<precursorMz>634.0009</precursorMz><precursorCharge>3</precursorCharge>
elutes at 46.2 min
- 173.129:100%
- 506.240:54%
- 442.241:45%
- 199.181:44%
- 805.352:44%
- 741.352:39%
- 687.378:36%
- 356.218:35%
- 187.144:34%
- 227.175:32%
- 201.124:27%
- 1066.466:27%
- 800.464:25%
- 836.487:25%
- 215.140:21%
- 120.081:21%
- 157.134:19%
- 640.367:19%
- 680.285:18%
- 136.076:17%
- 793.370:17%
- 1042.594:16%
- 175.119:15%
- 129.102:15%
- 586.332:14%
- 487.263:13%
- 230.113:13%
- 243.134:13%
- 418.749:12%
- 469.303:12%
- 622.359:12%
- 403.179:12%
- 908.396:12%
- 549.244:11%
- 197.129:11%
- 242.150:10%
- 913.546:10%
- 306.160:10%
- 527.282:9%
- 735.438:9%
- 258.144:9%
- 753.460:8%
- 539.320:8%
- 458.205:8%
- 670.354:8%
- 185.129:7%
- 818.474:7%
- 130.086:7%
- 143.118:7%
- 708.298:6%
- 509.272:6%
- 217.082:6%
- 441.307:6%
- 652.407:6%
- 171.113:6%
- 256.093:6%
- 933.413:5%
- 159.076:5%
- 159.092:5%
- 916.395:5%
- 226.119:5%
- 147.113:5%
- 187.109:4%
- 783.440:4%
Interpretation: TPAGSLLLTIQPSDPM[Oxidation]SR
Confidence: high, 90%
Molecular formula: C81H138N22O28S
Monoisotopic mass: 1898.9772 Da
Error: +1.9 ppm
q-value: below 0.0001
Source protein: Cadherin-16 (Cdh16, O88338)
Taxon: Mus musculus
Observed mass: 1898.981 Da
Peptide ends: one end was not made by the enzyme
Order not fixed by the main ion series: T1-L6, L8-I10, S13-D14, P15-S17
Fragment assignments:
- 173.129:100% none
- 506.240:54% y4
- 442.241:45% y4-CH4SO
- 199.181:44% none
- 805.352:44% y7
- 741.352:39% y7-CH4SO
- 687.378:36% none
- 356.218:35% none
- 187.144:34% none
- 227.175:32% none
- 201.124:27% none
- 1066.466:27% none
- 800.464:25% none
- 836.487:25% b9-H2O
- 215.140:21% none
- 120.081:21% none
- 157.134:19% none
- 640.367:19% b7
- 680.285:18% none
- 136.076:17% none
- 793.370:17% none
- 1042.594:16% none
- 175.119:15% y1
- 129.102:15% none
- 586.332:14% none
- 487.263:13% none
- 230.113:13% none
- 243.134:13% none
- 418.749:12% none
- 469.303:12% none
- 622.359:12% b7-H2O
- 403.179:12% y7++
- 908.396:12% none
- 549.244:11% none
- 197.129:11% none
- 242.150:10% a3
- 913.546:10% none
- 306.160:10% none
- 527.282:9% b6
- 735.438:9% b8-H2O
- 258.144:9% internal GSL
- 753.460:8% none
- 539.320:8% internal PAGSLL
- 458.205:8% y8-H2O++
- 670.354:8% none
- 185.129:7% none
- 818.474:7% none
- 130.086:7% none
- 143.118:7% none
- 708.298:6% y6
- 509.272:6% b6-H2O
- 217.082:6% none
- 441.307:6% internal LLLT
- 652.407:6% none
- 171.113:6% a2
- 256.093:6% none
- 933.413:5% y8
- 159.076:5% none
- 159.092:5% none
- 916.395:5% none
- 226.119:5% internal PAG
- 147.113:5% none
- 187.109:4% none
- 783.440:4% none

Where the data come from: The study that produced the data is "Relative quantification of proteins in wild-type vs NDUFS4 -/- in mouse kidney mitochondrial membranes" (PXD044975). The sample material stems from Mus musculus. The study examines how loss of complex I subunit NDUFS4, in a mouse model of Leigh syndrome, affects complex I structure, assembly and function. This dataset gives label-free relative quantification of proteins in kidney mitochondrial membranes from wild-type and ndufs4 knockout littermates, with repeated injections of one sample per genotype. Experimental condition: material: kidney mitochondrial membranes; genotype: wild type; health: healthy; time: age 4-5 weeks. The digesting enzyme was trypsin. The instrument in this experiment was Q Exactive HF; ions were fragmented by HCD.